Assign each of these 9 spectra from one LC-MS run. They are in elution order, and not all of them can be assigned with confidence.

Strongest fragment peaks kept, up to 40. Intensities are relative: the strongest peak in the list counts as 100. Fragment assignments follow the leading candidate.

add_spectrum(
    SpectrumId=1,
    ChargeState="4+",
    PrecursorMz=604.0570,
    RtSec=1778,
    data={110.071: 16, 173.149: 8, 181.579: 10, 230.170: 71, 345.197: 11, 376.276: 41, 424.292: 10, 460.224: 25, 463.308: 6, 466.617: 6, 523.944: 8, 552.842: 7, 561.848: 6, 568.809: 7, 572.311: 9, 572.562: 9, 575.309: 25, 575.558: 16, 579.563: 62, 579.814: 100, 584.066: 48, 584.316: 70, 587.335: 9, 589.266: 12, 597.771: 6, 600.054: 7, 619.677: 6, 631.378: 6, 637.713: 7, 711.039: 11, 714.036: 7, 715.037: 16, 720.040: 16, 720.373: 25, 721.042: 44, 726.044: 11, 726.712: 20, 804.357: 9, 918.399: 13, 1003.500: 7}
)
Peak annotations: y1 at 376.276, y3²⁺ at 424.292, y10³⁺ at 575.309, b1 at 345.197, b2 at 460.224, b3 at 589.266, b5 at 804.357, b6 at 918.399, y6-H3PO4²⁺ at 552.842, b8-NH3²⁺ at 597.771, parent-H3PO4⁴⁺ at 579.563, immonium H at 110.071, intact tag at 230.170, parent-H3PO4⁴⁺ isotope at 579.814
Top hit: (+229.16)-DDETNNHRTSS(+79.97)NK(+229.16)K(+229.16)
Confidence: about even, 40%
Close rivals: (+229.16)-DDETNNHRTS(+79.97)SNK(+229.16)K(+229.16) (less likely, 30%); (+229.16)-DDETNNHRT(+79.97)SSNK(+229.16)K(+229.16) (less likely, 25%)
Source protein: Calcium/calmodulin-dependent protein kinase, putative (PF3D7_1104900, Q8IIV3)

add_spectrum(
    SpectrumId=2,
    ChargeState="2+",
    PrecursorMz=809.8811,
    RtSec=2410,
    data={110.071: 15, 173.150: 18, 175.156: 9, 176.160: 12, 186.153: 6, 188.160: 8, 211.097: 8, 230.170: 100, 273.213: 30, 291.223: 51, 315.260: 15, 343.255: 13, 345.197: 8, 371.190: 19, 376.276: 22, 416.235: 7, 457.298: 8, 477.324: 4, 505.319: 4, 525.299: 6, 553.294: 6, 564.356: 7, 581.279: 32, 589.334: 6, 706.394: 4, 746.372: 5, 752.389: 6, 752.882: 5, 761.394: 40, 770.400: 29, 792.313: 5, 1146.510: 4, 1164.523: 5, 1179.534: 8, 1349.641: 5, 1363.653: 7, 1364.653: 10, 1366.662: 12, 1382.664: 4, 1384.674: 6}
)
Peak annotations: y1 at 376.276, y2 at 505.319, y4 at 706.394, b1 at 343.255, b2 at 457.298, b4 at 746.372, a1 at 315.260, a3 at 589.334, intact tag at 230.170
Top hit: (+229.16)-INC(+57.02)ES(+79.97)SNEK(+229.16)
Confidence: highly likely, 85%
Close rivals: none close
Mass error: +0.1 ppm
Explained intensity: 31%
Cleavages seen: 6 of 8
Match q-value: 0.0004
Source protein: GPN-loop GTPase 1 (PF3D7_1201500, Q8I630)

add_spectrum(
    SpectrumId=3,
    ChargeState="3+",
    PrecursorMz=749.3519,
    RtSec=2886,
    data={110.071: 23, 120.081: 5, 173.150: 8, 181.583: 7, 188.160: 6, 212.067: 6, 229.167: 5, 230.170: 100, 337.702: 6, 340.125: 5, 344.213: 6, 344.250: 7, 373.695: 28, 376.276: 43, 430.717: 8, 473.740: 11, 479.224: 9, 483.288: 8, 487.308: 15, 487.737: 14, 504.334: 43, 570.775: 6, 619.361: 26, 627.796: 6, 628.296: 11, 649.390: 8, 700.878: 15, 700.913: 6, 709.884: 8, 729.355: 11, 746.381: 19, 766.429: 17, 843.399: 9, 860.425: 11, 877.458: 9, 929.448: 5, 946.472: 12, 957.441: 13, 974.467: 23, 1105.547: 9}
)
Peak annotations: y1 at 376.276, y2 at 504.334, y3 at 619.361, y4 at 766.429, b4 at 746.381, b4²⁺ at 373.695, b5 at 860.425, b5²⁺ at 430.717, b6 at 974.467, b6²⁺ at 487.737, y2-NH3 at 487.308, y5-NH3 at 877.458, b2-NH3 at 483.288, b4-NH3 at 729.355, b5-NH3 at 843.399, b6-NH3 at 957.441, b6-NH3²⁺ at 479.224, b8-H3PO4²⁺ at 570.775, b9-H3PO4²⁺ at 627.796, a6 at 946.472, immonium F at 120.081, intact tag at 230.170
Top hit: (+229.16)-RNMDNNPS(+79.97)NQFDQK(+229.16)
Confidence: almost certain, 98%
Close rivals: none close
Mass error: -0.6 ppm
Explained intensity: 74%
Cleavages seen: 7 of 13
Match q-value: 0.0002
Source protein: NOT family protein, putative (PF3D7_1417200, Q8ILS4)

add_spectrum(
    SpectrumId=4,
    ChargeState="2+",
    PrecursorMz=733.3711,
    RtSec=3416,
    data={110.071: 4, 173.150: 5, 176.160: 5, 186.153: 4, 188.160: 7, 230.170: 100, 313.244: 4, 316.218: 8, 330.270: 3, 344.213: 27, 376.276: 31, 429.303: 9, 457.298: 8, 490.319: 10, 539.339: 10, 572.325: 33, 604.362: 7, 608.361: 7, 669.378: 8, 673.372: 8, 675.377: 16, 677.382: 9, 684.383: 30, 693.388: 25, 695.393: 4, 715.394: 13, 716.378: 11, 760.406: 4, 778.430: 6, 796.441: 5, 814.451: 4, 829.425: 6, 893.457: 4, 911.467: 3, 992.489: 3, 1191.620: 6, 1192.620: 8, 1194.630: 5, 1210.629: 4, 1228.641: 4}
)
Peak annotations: y1 at 376.276, y2 at 539.339, b1 at 344.213, b2 at 457.298, b3 at 572.325, b4 at 673.372, b5 at 760.406, y3-H3PO4 at 608.361, y4-H3PO4 at 695.393, y5-H3PO4 at 796.441, y6-H3PO4 at 911.467, b6-H3PO4 at 829.425, b7-H3PO4 at 992.489, a1 at 316.218, a2 at 429.303, parent-H3PO4²⁺ at 684.383, intact tag at 230.170
Top hit: (+229.16)-NIDTSS(+79.97)YK(+229.16)
Confidence: almost certain, 98%
Close rivals: none close
Mass error: +0.6 ppm
Explained intensity: 63%
Cleavages seen: 7 of 7
Source protein: Phosphatidylinositol 4-kinase, putative (PF3D7_0419900, B9ZSJ6)

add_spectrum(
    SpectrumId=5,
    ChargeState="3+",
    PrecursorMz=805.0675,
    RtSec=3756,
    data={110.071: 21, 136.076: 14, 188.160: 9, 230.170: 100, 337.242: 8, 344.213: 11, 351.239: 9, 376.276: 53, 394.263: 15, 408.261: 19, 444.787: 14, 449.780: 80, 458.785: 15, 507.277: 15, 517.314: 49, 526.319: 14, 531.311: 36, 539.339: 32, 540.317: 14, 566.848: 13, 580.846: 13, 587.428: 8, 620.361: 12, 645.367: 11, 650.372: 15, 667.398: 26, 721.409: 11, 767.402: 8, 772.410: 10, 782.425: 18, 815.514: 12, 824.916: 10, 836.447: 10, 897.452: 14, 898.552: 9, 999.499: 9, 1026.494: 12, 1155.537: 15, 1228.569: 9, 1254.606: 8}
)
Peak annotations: y1 at 376.276, y2 at 539.339, y3 at 667.398, y4 at 782.425, y5 at 897.452, y6 at 1026.494, y7 at 1155.537, y8 at 1254.606, b1 at 587.428, b2²⁺ at 351.239, b3 at 815.514, b3²⁺ at 408.261, y3-NH3 at 650.372, b4-H3PO4 at 898.552, b4-H3PO4²⁺ at 449.780, b5-H3PO4²⁺ at 531.311, b6-H3PO4²⁺ at 580.846, b7-H3PO4²⁺ at 645.367, b9-H3PO4²⁺ at 767.402, b10-H3PO4²⁺ at 824.916, parent-H3PO4³⁺ at 772.410, immonium Y at 136.076, intact tag at 230.170
Top hit: (+229.16)-K(+229.16)NNT(+79.97)YVEEDDQYK(+229.16)
Confidence: almost certain, 99%
Close rivals: none close
Mass error: -0.5 ppm
Explained intensity: 68%
Cleavages seen: 11 of 12
Source protein: U4/U6.U5 small nuclear ribonucleoprotein, putative (PF3D7_0818000, C0H4V5)

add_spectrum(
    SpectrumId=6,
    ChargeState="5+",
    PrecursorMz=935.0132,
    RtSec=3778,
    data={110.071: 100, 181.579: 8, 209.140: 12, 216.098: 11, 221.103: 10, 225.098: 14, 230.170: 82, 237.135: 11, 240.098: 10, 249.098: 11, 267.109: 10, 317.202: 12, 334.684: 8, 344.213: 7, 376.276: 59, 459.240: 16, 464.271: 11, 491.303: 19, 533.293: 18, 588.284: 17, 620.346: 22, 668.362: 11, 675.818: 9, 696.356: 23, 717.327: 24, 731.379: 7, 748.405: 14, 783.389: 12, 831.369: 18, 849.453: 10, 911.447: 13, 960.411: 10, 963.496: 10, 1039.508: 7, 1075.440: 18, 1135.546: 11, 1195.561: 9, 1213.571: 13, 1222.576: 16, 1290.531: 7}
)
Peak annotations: y1 at 376.276, y2 at 491.303, y3 at 620.346, y4 at 748.405, y5 at 849.453, y6 at 963.496, y8 at 1135.546, y9 at 1222.576, b1 at 317.202, b2 at 464.271, y4-NH3 at 731.379, b3-H3PO4 at 533.293, b4-H3PO4 at 696.356, b5-H3PO4 at 783.389, b6-H3PO4 at 911.447, b7-H3PO4 at 1039.508, b9-H3PO4 at 1213.571, b10-H3PO4²⁺ at 675.818, int(HV-CO) at 209.140, int(SQ) at 216.098, int(SH) at 225.098, int(HV) at 237.135, int(EH-H2O) at 249.098, int(EH) at 267.109, immonium H at 110.071, intact tag at 230.170
Top hit: (+229.16)-SFS(+79.97)YSQQSSHVVSFDGHDEHVEQQEQHSGDNTQEDK(+229.16)
Confidence: highly likely, 85%
Close rivals: none close
Mass error: +0.8 ppm
Explained intensity: 76%
Cleavages seen: 10 of 35
Source protein: Parasitophorous vacuolar protein 1 (PF3D7_1129100, Q8II72)

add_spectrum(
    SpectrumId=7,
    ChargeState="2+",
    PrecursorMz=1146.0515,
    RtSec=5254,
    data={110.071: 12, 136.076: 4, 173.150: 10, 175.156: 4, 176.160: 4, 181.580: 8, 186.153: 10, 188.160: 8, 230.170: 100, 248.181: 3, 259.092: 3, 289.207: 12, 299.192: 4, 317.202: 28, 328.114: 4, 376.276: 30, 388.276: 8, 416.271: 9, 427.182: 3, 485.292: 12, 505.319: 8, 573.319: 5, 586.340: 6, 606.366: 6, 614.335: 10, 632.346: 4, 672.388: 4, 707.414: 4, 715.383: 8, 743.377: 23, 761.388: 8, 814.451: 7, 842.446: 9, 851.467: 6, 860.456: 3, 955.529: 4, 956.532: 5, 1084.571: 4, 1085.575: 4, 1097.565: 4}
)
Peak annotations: y1 at 376.276, y2 at 505.319, y3 at 606.366, y4 at 707.414, y6 at 851.467, b1 at 317.202, b2 at 416.271, b3-H3PO4 at 485.292, b4-H3PO4 at 614.335, b5-H3PO4 at 743.377, b6-H3PO4 at 842.446, b7-H3PO4 at 955.529, b8-H3PO4 at 1084.571, a1 at 289.207, a2 at 388.276, int(EE) at 259.092, intact tag at 230.170, b8-H3PO4 isotope at 1085.575
Top hit: (+229.16)-SVS(+79.97)EEVLEEEGSTTEK(+229.16)
Confidence: almost certain, 98%
Close rivals: none close
Mass error: +0.6 ppm
Explained intensity: 69%
Cleavages seen: 7 of 15
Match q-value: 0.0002
Source protein: Antigen 332, DBL-like protein (PF3D7_1149000, Q8IHN4)

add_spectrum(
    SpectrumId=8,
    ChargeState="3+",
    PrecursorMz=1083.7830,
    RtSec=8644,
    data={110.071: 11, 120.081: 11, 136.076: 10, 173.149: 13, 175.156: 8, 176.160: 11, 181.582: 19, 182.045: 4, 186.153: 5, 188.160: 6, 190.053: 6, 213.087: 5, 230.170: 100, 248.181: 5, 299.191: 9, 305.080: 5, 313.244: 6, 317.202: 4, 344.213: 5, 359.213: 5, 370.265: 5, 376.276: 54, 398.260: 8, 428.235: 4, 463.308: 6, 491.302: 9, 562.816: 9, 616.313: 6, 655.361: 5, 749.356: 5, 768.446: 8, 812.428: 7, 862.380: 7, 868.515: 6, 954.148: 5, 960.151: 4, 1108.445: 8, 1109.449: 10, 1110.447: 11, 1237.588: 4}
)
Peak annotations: y1 at 376.276, y2 at 491.302, b1 at 359.213, b3 at 616.313, b5 at 862.380, b7 at 1108.445, immonium F at 120.081, immonium Y at 136.076, intact tag at 230.170, b7 isotope at 1109.449, b7 2nd isotope at 1110.447
Top hit: (+229.16)-EEQMDMDINY(+79.97)FDNPFSDNEDDK(+229.16)
Confidence: about even, 50%
Close rivals: (+229.16)-EEQMDMDINYFDNPFS(+79.97)DNEDDK(+229.16) (about even, 40%)
Source protein: U4/U6.U5 tri-snRNP-associated protein 1, putative (PF3D7_0323700, O97303)

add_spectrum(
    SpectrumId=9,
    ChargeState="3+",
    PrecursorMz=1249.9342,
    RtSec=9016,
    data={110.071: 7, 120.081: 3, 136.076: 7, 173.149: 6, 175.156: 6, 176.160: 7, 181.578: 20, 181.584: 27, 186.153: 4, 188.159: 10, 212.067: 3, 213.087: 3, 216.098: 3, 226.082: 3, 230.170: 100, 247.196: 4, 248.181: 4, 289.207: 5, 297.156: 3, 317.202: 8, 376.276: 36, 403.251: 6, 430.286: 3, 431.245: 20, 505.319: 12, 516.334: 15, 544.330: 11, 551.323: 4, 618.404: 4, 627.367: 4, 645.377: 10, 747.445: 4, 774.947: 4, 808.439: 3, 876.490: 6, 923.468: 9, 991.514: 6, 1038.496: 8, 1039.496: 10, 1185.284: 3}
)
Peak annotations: y1 at 376.276, y2 at 505.319, y3 at 618.404, y4 at 747.445, y5 at 876.490, y6 at 991.514, y9²⁺ at 774.947, b1 at 317.202, b2 at 431.245, b3 at 544.330, b4 at 645.377, b5 at 808.439, b6 at 923.468, b7 at 1038.496, b4-H2O at 627.367, a1 at 289.207, a2 at 403.251, a3 at 516.334, immonium Y at 136.076, intact tag at 230.170, b7 isotope at 1039.496
Top hit: (+229.16)-SNITYDDS(+79.97)SSNNVS(+79.97)QVVSK(+229.16)IDEEIEK(+229.16)
Confidence: less likely, 15%
Close rivals: (+229.16)-SNITYDDS(+79.97)S(+79.97)SNNVSQVVSK(+229.16)IDEEIEK(+229.16) (less likely, 15%); (+229.16)-SNITYDDS(+79.97)SS(+79.97)NNVSQVVSK(+229.16)IDEEIEK(+229.16) (less likely, 15%); (+229.16)-SNITYDDSS(+79.97)SNNVS(+79.97)QVVSK(+229.16)IDEEIEK(+229.16) (less likely, 15%)

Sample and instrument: Species sampled: Plasmodium falciparum 3D7. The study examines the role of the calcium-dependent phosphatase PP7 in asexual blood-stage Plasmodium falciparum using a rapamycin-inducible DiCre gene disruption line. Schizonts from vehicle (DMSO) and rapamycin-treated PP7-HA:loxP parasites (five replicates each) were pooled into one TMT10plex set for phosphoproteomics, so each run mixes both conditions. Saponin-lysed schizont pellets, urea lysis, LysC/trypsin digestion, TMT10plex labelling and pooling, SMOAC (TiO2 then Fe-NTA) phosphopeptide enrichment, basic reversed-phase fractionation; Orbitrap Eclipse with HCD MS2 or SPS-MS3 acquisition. The sample: strain: 3D7 DiCre PP7-HA:loxP; material: schizonts (saponin-lysed parasite pellet); medium: RPMI 1640 with Albumax II in human erythrocytes; extract: SMOAC phosphopeptide enrichment, basic reversed-phase fractionation; tmt channels: vehicle (DMSO) vs rapamycin-induced PP7 disruption, 5 each; fraction: fraction 4. The digestion used trypsin. Instrument and fragmentation method: Orbitrap Eclipse, HCD.